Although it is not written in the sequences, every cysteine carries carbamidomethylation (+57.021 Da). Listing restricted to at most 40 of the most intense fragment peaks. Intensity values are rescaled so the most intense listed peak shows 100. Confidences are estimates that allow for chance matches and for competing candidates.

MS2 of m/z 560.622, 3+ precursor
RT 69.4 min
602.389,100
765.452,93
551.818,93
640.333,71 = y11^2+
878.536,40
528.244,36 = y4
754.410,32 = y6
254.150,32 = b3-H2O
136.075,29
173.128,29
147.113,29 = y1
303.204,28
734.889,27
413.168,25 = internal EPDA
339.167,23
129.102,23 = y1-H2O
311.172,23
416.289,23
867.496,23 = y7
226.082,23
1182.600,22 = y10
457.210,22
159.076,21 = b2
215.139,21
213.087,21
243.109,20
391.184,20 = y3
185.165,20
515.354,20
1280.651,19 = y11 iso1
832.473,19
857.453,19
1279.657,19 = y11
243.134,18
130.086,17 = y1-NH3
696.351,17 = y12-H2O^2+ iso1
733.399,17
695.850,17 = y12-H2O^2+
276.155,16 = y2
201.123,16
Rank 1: ASLEPDAELLLHDEK, very strong
Formula: C73H118N18O27 | Share of listed intensity explained: 37% | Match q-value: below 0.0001 | Protein: Cwf21 protein (TGME49_282140, S8F6P8) | Protein positions: 50-64 | Species: Toxoplasma gondii | Neutral mass: 1678.844 Da
Likely interfering peptide: QNLYSVLGVK, charge 2, m/z 560.82; its peaks: b2 243.109, y3 303.204, y4 416.289, y5 515.354, y6 602.389, y7 765.452, y8 878.536

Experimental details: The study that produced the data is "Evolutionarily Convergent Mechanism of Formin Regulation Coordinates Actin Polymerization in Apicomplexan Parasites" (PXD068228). Source organism: Toxoplasma gondii ME49. enzyme=trypsin. Acquisition was done on Orbitrap Eclipse.